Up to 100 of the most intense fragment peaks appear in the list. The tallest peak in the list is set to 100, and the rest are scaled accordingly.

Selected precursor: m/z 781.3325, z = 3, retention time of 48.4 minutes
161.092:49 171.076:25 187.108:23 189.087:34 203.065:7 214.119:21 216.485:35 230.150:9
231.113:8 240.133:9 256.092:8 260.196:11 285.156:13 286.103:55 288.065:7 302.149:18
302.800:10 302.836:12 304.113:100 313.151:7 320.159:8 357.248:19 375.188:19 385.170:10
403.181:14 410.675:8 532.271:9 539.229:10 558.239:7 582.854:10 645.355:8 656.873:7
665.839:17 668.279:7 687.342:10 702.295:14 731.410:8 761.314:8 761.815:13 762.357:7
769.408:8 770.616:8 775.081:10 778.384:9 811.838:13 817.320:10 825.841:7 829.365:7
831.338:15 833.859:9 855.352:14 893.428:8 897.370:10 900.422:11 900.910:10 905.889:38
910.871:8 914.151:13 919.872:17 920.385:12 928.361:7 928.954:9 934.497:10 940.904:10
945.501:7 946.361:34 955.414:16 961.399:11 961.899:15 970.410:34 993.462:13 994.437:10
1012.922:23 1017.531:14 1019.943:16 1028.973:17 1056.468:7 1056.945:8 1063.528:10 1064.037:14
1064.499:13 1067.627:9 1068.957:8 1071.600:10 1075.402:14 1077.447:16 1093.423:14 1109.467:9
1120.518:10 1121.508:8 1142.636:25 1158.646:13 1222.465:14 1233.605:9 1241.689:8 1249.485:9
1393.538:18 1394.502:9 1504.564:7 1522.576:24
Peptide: TSDVTSTKGNEFEDYC(+305.07)LK (0.90)
Modifications: glutathionylation on C16; Calculated monoisotopic mass: 2340.9726 Da; Precursor error: +1.3 ppm; Explained intensity: 41%; Backbone bonds with an ion: 12 of 17; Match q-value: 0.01; Source protein: Probable ATP-dependent RNA helicase DDX6 (Ddx6, P54823); Residues: 87-104; Neutral mass: 2340.976 Da; Residues whose order the peaks leave open: T1-S2, S6-T7, G9-E11, L17-K18
Interpreted peaks:
y2 260.20
y3 668.28
y4 831.34
y5 946.36
y6 1075.40
y7 1222.47
y10 1522.58
y11++ 825.84
y13++ 919.87
y14++ 970.41
y15++ 1019.94
y16++ 1077.45
b2 189.09
b3 304.11
b4 403.18
b11 1120.52
y5-H2O 928.36
y10-H2O 1504.56
y11-NH3++ 817.32
y13-H2O++ 910.87
y14-H2O++ 961.40
y14-NH3++ 961.90
y16-NH3++ 1068.96
b2-H2O 171.08
b3-H2O 286.10
b4-H2O 385.17
a2 161.09
a4 375.19

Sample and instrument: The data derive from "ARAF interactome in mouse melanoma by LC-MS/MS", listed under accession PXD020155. The biological source of the sample is Mus musculus. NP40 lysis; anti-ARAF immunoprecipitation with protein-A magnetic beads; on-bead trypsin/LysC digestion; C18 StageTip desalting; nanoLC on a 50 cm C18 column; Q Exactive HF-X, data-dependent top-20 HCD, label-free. Sample conditions: strain: NRAS-mutated mouse melanoma cells; material: cultured melanoma cells; medium: HAM F-12 with 10% fetal bovine serum; extract: anti-ARAF immunoprecipitation, on-bead tryptic digest. Digestion: trypsin. The measurements used Q Exactive HF-X as the mass spectrometer and HCD for fragmentation.